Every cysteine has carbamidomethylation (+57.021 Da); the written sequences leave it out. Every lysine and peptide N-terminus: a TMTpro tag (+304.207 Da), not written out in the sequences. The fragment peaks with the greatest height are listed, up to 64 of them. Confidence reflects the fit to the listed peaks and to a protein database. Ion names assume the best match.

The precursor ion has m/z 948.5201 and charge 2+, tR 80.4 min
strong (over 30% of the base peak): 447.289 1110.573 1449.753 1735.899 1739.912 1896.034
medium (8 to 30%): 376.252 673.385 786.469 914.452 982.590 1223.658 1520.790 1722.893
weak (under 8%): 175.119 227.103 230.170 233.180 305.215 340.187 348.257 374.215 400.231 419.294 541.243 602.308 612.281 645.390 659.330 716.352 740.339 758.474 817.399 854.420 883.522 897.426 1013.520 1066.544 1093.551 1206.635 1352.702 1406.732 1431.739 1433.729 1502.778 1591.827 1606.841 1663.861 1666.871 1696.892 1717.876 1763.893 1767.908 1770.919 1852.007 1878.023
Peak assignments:
y1 175.12
y4 374.22
y6 602.31
y7 659.33
y8 716.35
y9 817.40
y10 914.45
y11 1013.52
y12 1110.57
y13 1223.66
y14 1352.70
y15 1449.75
y16 1520.79
b1 376.25
b2 447.29
b4 673.39
b5 786.47
b6 883.52
b7 982.59
y10-NH3 897.43
y12-NH3 1093.55
y13-NH3 1206.64
y15-H2O 1431.74
y16-H2O 1502.78
a1 348.26
a2 419.29
a4 645.39
a5 758.47
prec 1896.03
internal-PE 227.10
internal-PEL 340.19
internal-PTGGPM 541.24
whole tag 305.22
Matches: {"AAPELPVPTGGPMAGAR": "99%"}
Modifications: only the fixed ones
Chemical formula: C77[13C]7H139N21[15N]2O24S
Calculated mass: 1895.0260 Da
Source protein: V-type proton ATPase subunit B, brain isoform (Atp6v1b2, P62815)
Location: 13-29

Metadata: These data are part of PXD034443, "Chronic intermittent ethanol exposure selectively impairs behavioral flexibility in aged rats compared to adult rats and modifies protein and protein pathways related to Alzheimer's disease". The sample is from Rattus norvegicus. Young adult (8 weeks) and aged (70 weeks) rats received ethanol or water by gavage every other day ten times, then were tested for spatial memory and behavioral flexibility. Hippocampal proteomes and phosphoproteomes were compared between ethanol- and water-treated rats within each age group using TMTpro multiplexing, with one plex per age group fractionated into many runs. Recorded for this sample: material: hippocampus; time: young adult (8 weeks old at start); tmt mix: ethanol gavage and water gavage rats; fraction: 2. Enzyme: trypsin. Run on Q Exactive HF.